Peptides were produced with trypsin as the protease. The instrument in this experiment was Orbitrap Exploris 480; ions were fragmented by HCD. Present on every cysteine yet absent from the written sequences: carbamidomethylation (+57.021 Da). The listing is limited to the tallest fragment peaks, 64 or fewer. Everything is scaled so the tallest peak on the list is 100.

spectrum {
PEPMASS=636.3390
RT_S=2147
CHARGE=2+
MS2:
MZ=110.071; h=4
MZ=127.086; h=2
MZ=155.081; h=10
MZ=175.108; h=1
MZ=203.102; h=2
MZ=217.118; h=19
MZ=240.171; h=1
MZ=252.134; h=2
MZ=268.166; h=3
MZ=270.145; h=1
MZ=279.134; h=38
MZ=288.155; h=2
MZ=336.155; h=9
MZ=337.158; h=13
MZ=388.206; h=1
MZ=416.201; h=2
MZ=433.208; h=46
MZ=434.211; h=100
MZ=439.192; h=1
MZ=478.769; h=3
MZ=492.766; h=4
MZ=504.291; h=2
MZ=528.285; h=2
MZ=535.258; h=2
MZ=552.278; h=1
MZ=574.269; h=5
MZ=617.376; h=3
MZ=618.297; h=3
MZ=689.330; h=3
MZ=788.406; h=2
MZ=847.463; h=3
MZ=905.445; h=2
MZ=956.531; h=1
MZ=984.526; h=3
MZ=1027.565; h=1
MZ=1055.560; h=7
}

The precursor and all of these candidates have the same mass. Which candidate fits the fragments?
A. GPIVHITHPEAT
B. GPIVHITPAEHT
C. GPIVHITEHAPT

C

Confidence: 99%
Peak assignments: H immonium 110.07; a2 127.09; b2 155.08; y2 217.12; a3 240.17; b3 268.17; y3-H2O 270.15; y3 288.16; int TEHA 439.19; b9^2+ 492.77; b5 504.29; b10^2+ 528.29; b6 617.38; b8 847.46; y8 905.45; a9 956.53; b9 984.53; a10 1027.57; b10 1055.56